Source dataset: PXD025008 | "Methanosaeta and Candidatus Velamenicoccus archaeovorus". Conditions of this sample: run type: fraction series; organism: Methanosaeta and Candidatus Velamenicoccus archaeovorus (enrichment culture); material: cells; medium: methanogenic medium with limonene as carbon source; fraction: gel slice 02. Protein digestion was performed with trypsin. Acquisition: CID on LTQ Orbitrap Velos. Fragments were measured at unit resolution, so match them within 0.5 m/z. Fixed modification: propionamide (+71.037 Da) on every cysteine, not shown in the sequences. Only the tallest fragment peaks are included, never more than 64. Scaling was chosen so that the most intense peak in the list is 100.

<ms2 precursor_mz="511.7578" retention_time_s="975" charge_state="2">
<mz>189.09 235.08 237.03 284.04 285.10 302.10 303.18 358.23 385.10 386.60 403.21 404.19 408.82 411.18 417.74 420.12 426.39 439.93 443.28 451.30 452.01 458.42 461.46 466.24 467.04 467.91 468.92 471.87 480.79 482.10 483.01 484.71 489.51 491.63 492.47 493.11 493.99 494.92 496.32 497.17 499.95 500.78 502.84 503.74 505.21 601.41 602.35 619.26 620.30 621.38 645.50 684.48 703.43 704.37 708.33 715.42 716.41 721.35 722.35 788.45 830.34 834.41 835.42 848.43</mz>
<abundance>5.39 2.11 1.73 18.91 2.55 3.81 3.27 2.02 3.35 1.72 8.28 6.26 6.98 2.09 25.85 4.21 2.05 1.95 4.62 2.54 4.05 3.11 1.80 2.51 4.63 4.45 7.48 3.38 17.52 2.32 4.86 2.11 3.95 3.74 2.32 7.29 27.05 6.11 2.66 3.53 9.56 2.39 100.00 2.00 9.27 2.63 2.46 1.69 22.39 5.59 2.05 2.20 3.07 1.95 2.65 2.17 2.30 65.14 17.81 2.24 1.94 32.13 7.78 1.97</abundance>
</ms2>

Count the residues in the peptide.
Residues: 9.

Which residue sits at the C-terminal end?
R (arginine).

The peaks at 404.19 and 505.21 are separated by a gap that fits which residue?
The spacing comes out at 101.02. That corresponds to threonine (T), residue mass 101.05.

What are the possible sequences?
{"TSITDTTQR": "confident"}

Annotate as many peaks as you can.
{"b2": 189.09, "b3-H2O": 284.04, "y2": 303.18, "b4-H2O": 385.10, "b4": 403.21, "y3": 404.19, "y7++": 417.74, "prec-H2O++": 502.84, "y4": 505.21, "b6": 619.26, "y5": 620.30, "y5 M+1": 621.38, "y6": 721.35, "y6 M+1": 722.35, "b8-H2O": 830.34, "y7": 834.41, "y7 M+1": 835.42, "b8": 848.43}

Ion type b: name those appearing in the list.
b2, b4, b6 and b8.

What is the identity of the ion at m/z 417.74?
The ion at m/z 417.74 is y7++, corresponding to the last 7 residues (ITDTTQR), charge 2+.